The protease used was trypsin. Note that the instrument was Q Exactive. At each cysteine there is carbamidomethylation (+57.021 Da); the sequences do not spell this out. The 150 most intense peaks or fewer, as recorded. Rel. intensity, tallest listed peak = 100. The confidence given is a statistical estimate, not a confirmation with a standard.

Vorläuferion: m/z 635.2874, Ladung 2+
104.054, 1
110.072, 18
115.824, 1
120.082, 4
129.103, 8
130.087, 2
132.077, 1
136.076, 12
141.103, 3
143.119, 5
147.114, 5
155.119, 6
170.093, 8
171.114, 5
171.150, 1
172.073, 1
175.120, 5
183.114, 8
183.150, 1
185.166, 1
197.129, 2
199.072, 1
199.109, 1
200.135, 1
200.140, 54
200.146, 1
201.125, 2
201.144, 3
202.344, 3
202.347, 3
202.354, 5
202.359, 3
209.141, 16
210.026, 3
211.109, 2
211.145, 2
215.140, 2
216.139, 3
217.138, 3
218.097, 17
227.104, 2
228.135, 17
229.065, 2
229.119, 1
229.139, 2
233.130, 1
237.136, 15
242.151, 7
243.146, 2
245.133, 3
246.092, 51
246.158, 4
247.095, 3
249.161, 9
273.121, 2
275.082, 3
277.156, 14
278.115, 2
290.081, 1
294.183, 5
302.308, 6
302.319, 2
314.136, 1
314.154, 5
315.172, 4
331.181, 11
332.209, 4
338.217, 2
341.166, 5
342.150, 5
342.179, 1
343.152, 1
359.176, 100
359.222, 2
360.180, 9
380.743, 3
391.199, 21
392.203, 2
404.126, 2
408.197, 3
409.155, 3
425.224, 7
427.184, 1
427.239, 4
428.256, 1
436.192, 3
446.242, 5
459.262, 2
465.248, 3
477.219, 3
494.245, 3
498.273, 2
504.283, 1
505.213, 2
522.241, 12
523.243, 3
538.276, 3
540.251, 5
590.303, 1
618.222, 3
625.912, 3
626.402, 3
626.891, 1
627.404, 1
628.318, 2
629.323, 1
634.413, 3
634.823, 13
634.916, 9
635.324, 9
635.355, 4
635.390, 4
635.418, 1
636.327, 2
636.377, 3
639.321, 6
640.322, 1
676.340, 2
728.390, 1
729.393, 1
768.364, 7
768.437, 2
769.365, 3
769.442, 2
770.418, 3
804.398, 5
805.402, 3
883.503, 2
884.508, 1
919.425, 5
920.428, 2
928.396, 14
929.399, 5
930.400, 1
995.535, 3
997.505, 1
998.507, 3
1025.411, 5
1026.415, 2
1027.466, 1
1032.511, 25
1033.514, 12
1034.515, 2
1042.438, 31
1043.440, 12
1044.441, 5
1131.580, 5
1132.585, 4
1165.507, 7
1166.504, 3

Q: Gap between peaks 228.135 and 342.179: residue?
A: Measured gap 114.044 versus residue mass 114.043: a match to asparagine (N).

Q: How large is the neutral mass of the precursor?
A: 1268.560 Da, where the mass equals 2 times (m/z − 1.00728).

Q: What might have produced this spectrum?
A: {"NINCEVDMFK": "99%"}

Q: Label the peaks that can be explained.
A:
| m/z | ion |
|---|---|
| 104.054 | immonium M |
| 120.082 | immonium F |
| 129.103 | y1-H2O |
| 130.087 | y1-NH3 |
| 147.114 | y1 |
| 200.140 | a2 |
| 201.144 | a2 isotope |
| 211.109 | b2-NH3 |
| 228.135 | b2 |
| 229.139 | b2 isotope |
| 277.156 | y2-NH3 |
| 294.183 | y2 |
| 342.179 | b3 |
| 404.126 | NCE internal |
| 408.197 | y3-NH3 |
| 425.224 | y3 |
| 522.241 | y4-H2O |
| 523.243 | y4-H2O isotope |
| 540.251 | y4 |
| 639.321 | y5 |
| 640.322 | y5 isotope |
| 768.364 | y6 |
| 769.365 | y6 isotope |
| 928.396 | y7 |
| 929.399 | y7 isotope |
| 930.400 | y7 2nd isotope |
| 1025.411 | y8-NH3 |
| 1026.415 | y8-NH3 isotope |
| 1042.438 | y8 |
| 1043.440 | y8 isotope |
| 1044.441 | y8 2nd isotope |

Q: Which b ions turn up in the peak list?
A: b2 and b3.

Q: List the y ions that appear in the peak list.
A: y1, y2, y3, y4, y5, y6, y7 and y8.